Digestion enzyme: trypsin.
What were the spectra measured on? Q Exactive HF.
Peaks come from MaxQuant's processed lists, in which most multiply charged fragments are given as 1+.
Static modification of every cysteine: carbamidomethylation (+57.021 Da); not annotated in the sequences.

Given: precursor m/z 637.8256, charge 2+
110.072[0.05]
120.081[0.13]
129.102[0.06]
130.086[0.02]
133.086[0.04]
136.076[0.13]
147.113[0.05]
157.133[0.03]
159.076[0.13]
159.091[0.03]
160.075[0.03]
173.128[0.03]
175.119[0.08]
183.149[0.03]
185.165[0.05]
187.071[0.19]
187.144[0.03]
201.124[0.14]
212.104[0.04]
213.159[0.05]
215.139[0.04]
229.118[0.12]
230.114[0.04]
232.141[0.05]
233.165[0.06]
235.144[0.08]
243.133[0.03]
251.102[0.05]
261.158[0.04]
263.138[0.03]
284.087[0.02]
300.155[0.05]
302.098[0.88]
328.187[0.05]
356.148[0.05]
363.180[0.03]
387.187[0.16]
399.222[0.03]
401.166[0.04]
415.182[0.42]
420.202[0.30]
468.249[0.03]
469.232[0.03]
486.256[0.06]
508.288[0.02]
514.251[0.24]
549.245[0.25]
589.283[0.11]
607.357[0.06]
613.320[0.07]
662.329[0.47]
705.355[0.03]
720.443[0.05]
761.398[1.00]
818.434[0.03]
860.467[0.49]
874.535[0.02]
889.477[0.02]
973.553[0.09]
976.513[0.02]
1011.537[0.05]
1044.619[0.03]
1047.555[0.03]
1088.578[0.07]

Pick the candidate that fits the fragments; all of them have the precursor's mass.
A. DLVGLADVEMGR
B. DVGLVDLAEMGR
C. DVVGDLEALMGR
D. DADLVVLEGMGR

DADLVVLEGMGR, listed as D. Count the b and y ions that match: 5 for A, 3 for B, 3 for C and 15 for D.

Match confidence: firm
Fragment annotation: 175.119 y(1) +R | 232.141 y(2) +G | 363.180 y(3) +M | 420.202 y(4) +G | 549.245 y(5) +E | 662.329 y(6) +L | 761.398 y(7) +V | 860.467 y(8) +V | 973.553 y(9) +L | 1088.578 y(10) +D | 187.071 b(2) +DA | 302.098 b(3) +D | 415.182 b(4) +L | 514.251 b(5) +V | 613.320 b(6) +V | 284.087 b(3)-H2O | 159.076 a(2) | 387.187 a(4) | 486.256 a(5) | 185.165 LV-CO internal | 201.124 DL-CO internal | 213.159 LV internal | 215.139 LE-CO internal | 229.118 DL internal | 243.133 LE internal | 300.155 ADL internal | 328.187 DLV internal | 399.222 ADLV internal